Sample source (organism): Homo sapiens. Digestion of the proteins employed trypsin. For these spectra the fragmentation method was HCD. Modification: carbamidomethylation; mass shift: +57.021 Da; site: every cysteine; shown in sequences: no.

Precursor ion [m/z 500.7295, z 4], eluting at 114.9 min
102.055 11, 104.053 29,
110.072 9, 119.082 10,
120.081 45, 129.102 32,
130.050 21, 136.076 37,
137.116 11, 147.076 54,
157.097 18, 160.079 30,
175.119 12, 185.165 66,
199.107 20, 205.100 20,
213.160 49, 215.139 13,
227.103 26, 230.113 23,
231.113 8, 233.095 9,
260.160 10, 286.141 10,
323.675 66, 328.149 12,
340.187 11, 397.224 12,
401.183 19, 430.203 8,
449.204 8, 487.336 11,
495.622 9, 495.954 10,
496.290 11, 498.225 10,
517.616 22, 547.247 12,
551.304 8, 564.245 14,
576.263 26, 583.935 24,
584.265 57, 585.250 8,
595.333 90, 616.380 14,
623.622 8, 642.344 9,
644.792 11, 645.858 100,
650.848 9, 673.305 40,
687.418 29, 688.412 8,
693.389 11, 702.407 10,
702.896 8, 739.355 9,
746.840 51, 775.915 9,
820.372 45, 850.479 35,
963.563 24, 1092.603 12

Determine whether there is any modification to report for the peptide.
No modifications to list.

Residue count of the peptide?
It contains 15 residues.

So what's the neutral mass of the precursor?
The m/z less the proton mass (1.00728), all multiplied by 4, is 1998.889 Da.

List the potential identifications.
* MTQFFGHNFEDERWR (confidence 99%)

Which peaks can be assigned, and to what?
imm E: 102.06
imm M: 104.05
imm H: 110.07
imm F: 120.08
y1: 175.12
a2: 205.10
b2: 233.10
y4++: 323.68
y9+++: 430.20
y10+++: 449.20
y11+++: 498.23
y8++: 576.26
y14+++: 623.62
y9++: 644.79
y10++: 673.31
y11++: 746.84
y12++: 820.37
Probably co-isolated: VLTPELYAELRAK, 3+, precursor 501.63. Ions: b2 213.16, y4 487.34, y5 616.38, y6 687.42, y7 850.48, y8 963.56, y9 1092.60